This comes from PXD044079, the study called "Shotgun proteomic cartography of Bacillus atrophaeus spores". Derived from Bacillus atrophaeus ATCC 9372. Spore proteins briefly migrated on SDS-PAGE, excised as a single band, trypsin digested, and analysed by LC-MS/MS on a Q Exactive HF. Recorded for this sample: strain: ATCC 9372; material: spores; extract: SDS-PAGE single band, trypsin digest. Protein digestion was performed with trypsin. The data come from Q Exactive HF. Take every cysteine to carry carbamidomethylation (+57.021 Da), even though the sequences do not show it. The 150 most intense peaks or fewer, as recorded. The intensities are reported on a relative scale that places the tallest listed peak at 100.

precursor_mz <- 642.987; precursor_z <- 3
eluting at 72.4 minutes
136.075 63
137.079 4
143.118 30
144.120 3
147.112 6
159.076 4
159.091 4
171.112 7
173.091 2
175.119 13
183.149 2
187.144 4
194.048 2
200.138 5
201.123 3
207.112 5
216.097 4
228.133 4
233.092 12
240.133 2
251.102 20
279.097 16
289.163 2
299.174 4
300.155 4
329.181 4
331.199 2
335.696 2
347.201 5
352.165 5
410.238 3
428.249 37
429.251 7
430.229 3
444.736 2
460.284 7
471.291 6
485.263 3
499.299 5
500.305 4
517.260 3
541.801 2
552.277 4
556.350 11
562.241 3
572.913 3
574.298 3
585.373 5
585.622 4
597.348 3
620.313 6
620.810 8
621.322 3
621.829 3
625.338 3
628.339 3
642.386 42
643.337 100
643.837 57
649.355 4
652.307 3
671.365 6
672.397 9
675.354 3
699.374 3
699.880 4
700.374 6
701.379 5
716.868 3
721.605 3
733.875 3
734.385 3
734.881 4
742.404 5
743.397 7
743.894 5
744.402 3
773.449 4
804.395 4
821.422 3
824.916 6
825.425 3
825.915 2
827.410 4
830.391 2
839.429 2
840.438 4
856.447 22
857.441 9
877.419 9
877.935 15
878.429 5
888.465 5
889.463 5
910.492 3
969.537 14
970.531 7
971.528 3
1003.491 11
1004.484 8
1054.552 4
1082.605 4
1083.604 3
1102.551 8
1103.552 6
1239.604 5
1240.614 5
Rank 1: YDYSTTNLLNADKPPSK - near certain
Modified residues: none | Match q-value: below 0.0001 | Protein's organism: Bacillus atrophaeus | Neutral mass: 1925.939 Da | Residues whose order the peaks leave open: Y1-D2, T6-N7, P15-S16
Fragment ions:
| m/z | ion |
|---|---|
| 136.075 | imm(Y) |
| 137.079 | imm(Y) 13C |
| 147.112 | y1 |
| 200.138 | internal-NL-CO |
| 216.097 | internal-TN |
| 228.133 | internal-NL |
| 251.102 | a2 |
| 279.097 | b2 |
| 331.199 | y3 |
| 410.238 | y4-H2O |
| 428.249 | y4 |
| 429.251 | y4 13C |
| 430.229 | internal-TTNL |
| 485.263 | y9²⁺ |
| 541.801 | y10²⁺ |
| 556.350 | y5 |
| 649.355 | y12²⁺ |
| 671.365 | y6 |
| 699.880 | y13²⁺ |
| 734.385 | y14-H2O²⁺ |
| 734.881 | y14-NH3²⁺ |
| 742.404 | y7 |
| 743.397 | y14²⁺ |
| 743.894 | y14²⁺ 13C |
| 744.402 | y14²⁺ 13C2 |
| 824.916 | y15²⁺ |
| 825.425 | y15²⁺ 13C |
| 839.429 | y8-NH3 |
| 856.447 | y8 |
| 969.537 | y9 |
| 1082.605 | y10 |
| 1083.604 | y10 13C |
Apparently also in the isolation window: GITGENLHVDSGFHITAR, 3+, precursor 641.99. Ions: b2 171.112, y1 175.119, b4 329.181, y3 347.201, y4 460.284, y5 597.348, y8 888.465, y9 1003.491